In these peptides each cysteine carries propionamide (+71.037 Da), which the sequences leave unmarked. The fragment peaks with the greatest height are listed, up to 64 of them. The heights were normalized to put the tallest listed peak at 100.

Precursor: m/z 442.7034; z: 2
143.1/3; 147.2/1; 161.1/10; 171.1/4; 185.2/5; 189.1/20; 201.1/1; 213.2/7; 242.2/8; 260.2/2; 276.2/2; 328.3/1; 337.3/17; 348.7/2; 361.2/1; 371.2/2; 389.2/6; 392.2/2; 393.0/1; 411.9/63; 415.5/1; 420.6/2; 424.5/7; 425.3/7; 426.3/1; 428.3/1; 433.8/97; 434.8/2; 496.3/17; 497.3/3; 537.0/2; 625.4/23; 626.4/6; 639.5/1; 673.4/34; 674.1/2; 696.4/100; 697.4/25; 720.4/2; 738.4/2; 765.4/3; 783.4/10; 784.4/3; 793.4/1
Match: TSAEGYEK
Match probability: 99%
Mods: none; Elemental formula: C37H57N9O16; Bonds covered: 6 of 7; Protein: ABC-type transport system, oligopeptide-family solute-binding protein (appA, Q183A6); Protein positions: 254-261; Protein's organism: Clostridioides difficile; Residues whose order the peaks leave open: G5-Y6
Peak labels: [(147.2, "y1"), (161.1, "a2"), (171.1, "b2-18"), (189.1, "b2"), (242.2, "b3-18"), (276.2, "y2"), (348.7, "y6^2+"), (389.2, "b4"), (392.2, "y7^2+"), (433.8, "precursor-18^2+"), (496.3, "y4"), (497.3, "y4 isotope"), (625.4, "y5"), (626.4, "y5 isotope"), (696.4, "y6"), (697.4, "y6 isotope"), (738.4, "b7"), (765.4, "y7-18"), (783.4, "y7"), (784.4, "y7 isotope")]

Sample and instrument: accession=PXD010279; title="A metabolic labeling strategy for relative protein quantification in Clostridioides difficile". The sample derives from Clostridioides difficile 630. Conditions of this sample: strain: 630Δerm; material: cells; extract: cytosolic protein fraction; medium: brain heart infusion (BHI) complex medium; time: late exponential phase; internal standard: 15N-labelled cells grown on 15N-CDCM. Digest: trypsin. MS/MS on LTQ Orbitrap Velos, fragmentation by CID. MS2 resolution: low (0.5 m/z tolerance).